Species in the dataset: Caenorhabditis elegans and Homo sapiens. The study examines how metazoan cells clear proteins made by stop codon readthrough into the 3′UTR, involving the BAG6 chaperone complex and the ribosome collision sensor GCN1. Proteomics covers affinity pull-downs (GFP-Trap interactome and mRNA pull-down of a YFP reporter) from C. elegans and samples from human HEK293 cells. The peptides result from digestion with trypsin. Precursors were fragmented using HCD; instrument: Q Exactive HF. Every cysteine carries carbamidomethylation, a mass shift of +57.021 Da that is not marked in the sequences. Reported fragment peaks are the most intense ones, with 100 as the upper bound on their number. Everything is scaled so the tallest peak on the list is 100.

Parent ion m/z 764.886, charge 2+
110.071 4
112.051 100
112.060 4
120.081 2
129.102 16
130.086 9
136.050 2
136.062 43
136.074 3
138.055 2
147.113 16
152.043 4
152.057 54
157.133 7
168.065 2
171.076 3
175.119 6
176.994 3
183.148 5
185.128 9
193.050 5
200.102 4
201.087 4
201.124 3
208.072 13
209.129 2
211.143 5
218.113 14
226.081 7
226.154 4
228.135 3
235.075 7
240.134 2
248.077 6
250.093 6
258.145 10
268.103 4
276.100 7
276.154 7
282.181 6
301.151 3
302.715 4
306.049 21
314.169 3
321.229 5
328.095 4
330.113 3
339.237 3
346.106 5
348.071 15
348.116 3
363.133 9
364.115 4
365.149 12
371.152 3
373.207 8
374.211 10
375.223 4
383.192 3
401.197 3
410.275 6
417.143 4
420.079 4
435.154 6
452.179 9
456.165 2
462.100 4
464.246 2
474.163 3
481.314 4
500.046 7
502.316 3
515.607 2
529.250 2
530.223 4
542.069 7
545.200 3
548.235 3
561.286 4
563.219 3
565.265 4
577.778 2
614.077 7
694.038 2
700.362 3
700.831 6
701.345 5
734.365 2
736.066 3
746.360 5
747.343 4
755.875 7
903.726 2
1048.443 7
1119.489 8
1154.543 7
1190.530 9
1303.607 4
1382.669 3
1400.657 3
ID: KPLAAGNDNSGEVEK (confident)
Mods: none | Monoisotopic mass: 1527.7529 Da | Intensity explained: 20% | Protein: Ubiquitin-like-conjugating enzyme ATG3 (atg-3, Q9N369) | Observed mass: 1527.757 Da
Peaks accounted for: 129.10 [y_1-H2O+] | 130.09 [y_1-NH3+] | 147.11 [y_1+] | 209.13 [b_2-NH3+] | 226.15 [b_2+] | 258.15 [y_2-H2O+] | 276.15 [y_2+] | 321.23 [b_3-H2O+] | 339.24 [b_3+] | 375.22 [y_3+] | 410.28 [b_4+] | 481.31 [b_5+] | 561.29 [y_5+] | 577.78 [b_12++] | 700.83 [y_14++] | 755.88 [parent-H2O++] | 1048.44 [y_10+] | 1119.49 [y_11+] | 1154.54 [b_12+] | 1190.53 [y_12+] | 1303.61 [y_13+] | 1382.67 [b_14+] | 1400.66 [y_14+]